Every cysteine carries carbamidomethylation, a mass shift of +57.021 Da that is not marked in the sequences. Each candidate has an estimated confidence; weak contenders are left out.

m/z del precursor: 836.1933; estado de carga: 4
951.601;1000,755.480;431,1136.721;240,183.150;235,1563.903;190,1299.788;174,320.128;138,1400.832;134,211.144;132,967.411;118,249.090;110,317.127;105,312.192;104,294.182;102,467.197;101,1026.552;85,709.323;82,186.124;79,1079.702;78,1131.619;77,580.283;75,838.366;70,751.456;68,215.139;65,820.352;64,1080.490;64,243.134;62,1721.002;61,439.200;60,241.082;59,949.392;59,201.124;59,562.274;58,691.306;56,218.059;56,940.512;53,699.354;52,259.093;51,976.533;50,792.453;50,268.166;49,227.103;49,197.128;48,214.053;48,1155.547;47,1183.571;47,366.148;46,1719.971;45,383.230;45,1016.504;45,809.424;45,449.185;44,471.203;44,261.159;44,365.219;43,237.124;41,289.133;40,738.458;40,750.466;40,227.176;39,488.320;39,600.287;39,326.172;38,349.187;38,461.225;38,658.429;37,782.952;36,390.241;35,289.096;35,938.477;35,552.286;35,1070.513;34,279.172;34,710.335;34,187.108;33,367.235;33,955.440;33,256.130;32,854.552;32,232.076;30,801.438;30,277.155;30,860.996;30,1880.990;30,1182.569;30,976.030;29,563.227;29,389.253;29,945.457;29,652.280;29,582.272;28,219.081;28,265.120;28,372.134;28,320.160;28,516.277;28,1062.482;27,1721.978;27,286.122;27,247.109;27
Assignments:
mz,ion
183.150,LP-CO internal
186.124,y3-H2O^2+
197.128,PV internal
201.124,VT internal
211.144,LP internal
215.139,IT internal
218.059,CG internal
219.081,M[Oxidation]A internal
232.076,AC internal
237.124,YT-CO internal
241.082,EE-H2O internal
243.134,LE internal
247.109,YT-H2O internal
249.090,b2
256.130,b3-CH4SO
259.093,EE internal
261.159,FL internal
265.120,YT internal
268.166,PGL internal
289.096,ACG internal
294.182,PVP internal
312.192,PIT internal
317.127,CGV internal
320.128,b3
320.160,GVY internal
349.187,YGK internal
366.148,M[Oxidation]AF internal
367.235,VPGL internal
383.230,PITA internal
389.253,y3
439.200,a4
449.185,b4-H2O
467.197,b4
488.320,y4
552.286,a5
562.274,b5-H2O
580.283,b5
600.287,PITACG internal
658.429,y6
691.306,b6-H2O
709.323,b6
738.458,y7-NH3
755.480,y7
792.453,y22^3+
820.352,b7-H2O
838.366,b7
854.552,y8
940.512,y17^2+
949.392,b8-H2O
951.601,y9
967.411,b8
976.030,y18^2+
976.533,y18^2+ 13C
1026.552,y19^2+
1062.482,b9-H2O
1079.702,y10
1080.490,b9
1131.619,y21^2+
1136.721,y11
1299.788,y12
1400.832,y13
1563.903,y14
1719.971,y16
What it could be:
  TM[Oxidation]AFLEEELPITACGVYTYGKPVPGLVTLR: fairly high, 90%
Elemental formula: C152H241N35O45S2
Theoretical neutral mass: 3340.7087 Da
Explained intensity: 80%
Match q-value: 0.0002
Residues the ladder does not order: T1-M2, P10-I11, G15-V16, G25-L26, T28-R30

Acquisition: Peptides were generated by digestion with trypsin. Instrument: Q Exactive, HCD.